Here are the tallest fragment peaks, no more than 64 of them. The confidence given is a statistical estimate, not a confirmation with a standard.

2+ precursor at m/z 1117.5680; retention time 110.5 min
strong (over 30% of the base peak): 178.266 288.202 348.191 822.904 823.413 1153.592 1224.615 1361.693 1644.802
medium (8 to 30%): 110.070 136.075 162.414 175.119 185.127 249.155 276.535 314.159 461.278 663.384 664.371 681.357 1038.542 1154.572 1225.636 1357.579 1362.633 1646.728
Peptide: ALYLEPWHADIFDFIDIR (high, 99%)
Bonds covered: 11 of 17
Measured neutral mass: 2233.121 Da
Fragment ions: {"imm(H)": 110.070, "imm(Y)": 136.075, "y1": 175.119, "b2": 185.127, "y2": 288.202, "b3": 348.191, "b4": 461.278, "y5": 663.384, "y11++": 681.357, "y13++": 822.904, "y13++ iso1": 823.413, "y8": 1038.542, "y9": 1153.592, "y10": 1224.615, "y11": 1361.693, "y13": 1644.802}

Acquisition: Conditions of this sample: organism: Saccharomyces cerevisiae. The protein sample was treated with trypsin for digestion. Peptide fragmentation: HCD.